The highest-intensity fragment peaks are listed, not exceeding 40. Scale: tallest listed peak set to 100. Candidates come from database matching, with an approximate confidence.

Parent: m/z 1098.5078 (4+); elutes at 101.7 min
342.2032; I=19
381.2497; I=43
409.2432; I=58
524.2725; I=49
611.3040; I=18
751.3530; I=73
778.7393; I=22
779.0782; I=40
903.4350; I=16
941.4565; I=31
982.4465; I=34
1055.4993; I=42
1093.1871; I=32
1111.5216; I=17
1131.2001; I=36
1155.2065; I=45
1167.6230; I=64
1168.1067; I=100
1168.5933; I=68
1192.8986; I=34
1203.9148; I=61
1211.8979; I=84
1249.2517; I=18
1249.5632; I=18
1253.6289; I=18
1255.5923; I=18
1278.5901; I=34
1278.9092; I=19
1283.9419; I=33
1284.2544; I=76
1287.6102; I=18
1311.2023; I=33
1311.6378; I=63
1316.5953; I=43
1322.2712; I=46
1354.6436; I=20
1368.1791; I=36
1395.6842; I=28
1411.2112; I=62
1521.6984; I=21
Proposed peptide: QALLDSEGNADIDQVDN(+0.98)LQEGPSKPVHSSTNYDDAMQFLK
Certainty: 15%
Competing matches: QALLDSEGN(+0.98)ADIDQVDNLQEGPSKPVHSSTNYDDAMQFLK, probability 10%; QALLDSEGNADIDQ(+0.98)VDNLQEGPSKPVHSSTNYDDAMQFLK, probability 10%; QALLDSEGNADIDQVDNLQ(+0.98)EGPSKPVHSSTNYDDAMQFLK, probability 10%
The fragments leave the site open.
What each peak is, taking the likeliest candidate: y(20)²⁺ 1111.5216; y(28)³⁺ 1055.4993; y(29)³⁺ 1093.1871; y(31)³⁺ 1155.2065; y(35)³⁺ 1284.2544; b(26)²⁺ 1368.1791; y(23)-H2O²⁺ 1287.6102; b(4)-NH3 409.2432; b(5)-NH3 524.2725; b(6)-NH3 611.3040; b(10)-NH3 982.4465; internal LLD 342.2032

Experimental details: Sample: Homo sapiens. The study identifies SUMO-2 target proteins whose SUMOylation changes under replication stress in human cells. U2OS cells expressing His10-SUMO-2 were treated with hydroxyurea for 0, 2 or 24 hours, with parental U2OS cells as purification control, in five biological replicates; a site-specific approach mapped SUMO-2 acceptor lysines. The sample: strain: U2OS; treatment: hydroxyurea; time: 2 h; extract: His10-SUMO-2 conjugate purification (denaturing). The enzyme used for digestion was trypsin. The data were collected using HCD fragmentation.